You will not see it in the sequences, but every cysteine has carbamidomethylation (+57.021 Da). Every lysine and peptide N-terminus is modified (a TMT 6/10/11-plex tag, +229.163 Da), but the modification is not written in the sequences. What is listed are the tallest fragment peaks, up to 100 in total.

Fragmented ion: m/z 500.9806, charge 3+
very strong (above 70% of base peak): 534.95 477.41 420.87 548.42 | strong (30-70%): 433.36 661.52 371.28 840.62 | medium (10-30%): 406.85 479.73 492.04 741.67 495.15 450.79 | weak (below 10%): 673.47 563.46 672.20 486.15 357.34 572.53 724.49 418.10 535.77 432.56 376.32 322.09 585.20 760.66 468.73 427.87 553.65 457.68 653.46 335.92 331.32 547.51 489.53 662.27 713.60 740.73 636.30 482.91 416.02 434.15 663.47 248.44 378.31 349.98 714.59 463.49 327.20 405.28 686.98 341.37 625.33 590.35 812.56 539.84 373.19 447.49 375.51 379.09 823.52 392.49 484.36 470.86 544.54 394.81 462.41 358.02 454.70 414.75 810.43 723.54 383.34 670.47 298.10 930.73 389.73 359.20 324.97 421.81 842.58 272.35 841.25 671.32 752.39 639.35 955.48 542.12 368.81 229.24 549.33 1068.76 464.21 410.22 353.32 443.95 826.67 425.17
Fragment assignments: 376.32 y1 +K; 433.36 y2 +G; 548.42 y3 +D; 661.52 y4 +L; 760.66 y5 +V; 930.73 y7 +VA; 670.47 b5; 741.67 b6 +A; 371.28 b6^2; 840.62 b7 +V; 420.87 b7^2; 477.41 b8^2 +L; 1068.76 b9 +D; 534.95 b9^2; 563.46 b10^2 +G; 723.54 b6-H2O; 495.15 precursor-H2O^3; 549.33 y3 13C
Peptide call: RGAGVAVLDGK [secure, 99%]
Modified residues: only the fixed ones; Formula: C60[13C]8H119N17[15N]2O18; Theoretical neutral mass: 1499.9190 Da; Error: +0.7 ppm; Matched intensity: 63%; Cleavages seen: 7 of 10

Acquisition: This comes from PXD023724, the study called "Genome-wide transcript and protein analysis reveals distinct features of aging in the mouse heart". The sample is from Mus musculus. Recorded for this sample: strain: Diversity Outbred; material: heart; mixed in run: 10 mice of ages 6, 12 and 18 months, both sexes. Cleavage enzyme: trypsin. Spectra were recorded on Orbitrap Fusion using CID fragmentation. Fragment masses are of low resolution, good to about 0.5 m/z.